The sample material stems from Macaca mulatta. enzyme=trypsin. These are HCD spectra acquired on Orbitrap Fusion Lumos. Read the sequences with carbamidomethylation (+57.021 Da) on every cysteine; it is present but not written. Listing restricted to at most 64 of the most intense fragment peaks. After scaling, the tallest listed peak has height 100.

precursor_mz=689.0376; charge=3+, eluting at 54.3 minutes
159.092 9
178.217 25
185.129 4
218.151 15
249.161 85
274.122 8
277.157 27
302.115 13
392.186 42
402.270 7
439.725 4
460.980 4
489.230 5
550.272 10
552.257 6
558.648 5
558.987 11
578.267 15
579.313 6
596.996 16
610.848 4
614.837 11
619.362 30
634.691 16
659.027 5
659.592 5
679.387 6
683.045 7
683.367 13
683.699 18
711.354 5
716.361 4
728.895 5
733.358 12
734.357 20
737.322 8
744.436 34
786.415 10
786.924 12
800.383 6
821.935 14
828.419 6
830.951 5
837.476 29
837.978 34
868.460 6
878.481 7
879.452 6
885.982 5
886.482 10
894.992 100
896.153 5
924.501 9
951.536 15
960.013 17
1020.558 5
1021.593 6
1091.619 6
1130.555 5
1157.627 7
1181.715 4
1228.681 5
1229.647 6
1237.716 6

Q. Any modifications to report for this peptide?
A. No, none.

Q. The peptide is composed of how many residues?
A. Length: 17 residues.

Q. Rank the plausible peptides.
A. YLDWIHGHIRDKEALAK
Confidence: 0.99

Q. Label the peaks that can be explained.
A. 894.99 (y(15)²⁺), 249.16 (a(2)), 392.19 (b(3)), 837.98 (y(14)²⁺ iso1), 744.44 (y(13)²⁺), 619.36 (y(11)²⁺), 837.48 (y(14)²⁺), 277.16 (b(2)), 683.70 (prec-NH3³⁺ iso1), 960.01 (b(16)²⁺), 597.00 (y(15)³⁺), 634.69 (y(16)³⁺), 218.15 (y(2)), 951.54 (y(16)²⁺), 578.27 (b(4)), 302.12 (int(DW)), 683.37 (prec-NH3³⁺), 886.48 (y(15)-NH3²⁺), 550.27 (a(4)), 159.09 (imm W), 924.50 (b(15)²⁺), 274.12 (int(DW-CO)), 683.05 (prec-H2O³⁺), 402.27 (y(4)), 828.42 (b(6)), 679.39 (y(12)-NH3²⁺), 1237.72 (y(11)), 885.98 (y(15)-H2O²⁺), 610.85 (y(11)-NH3²⁺), 185.13 (int(AL))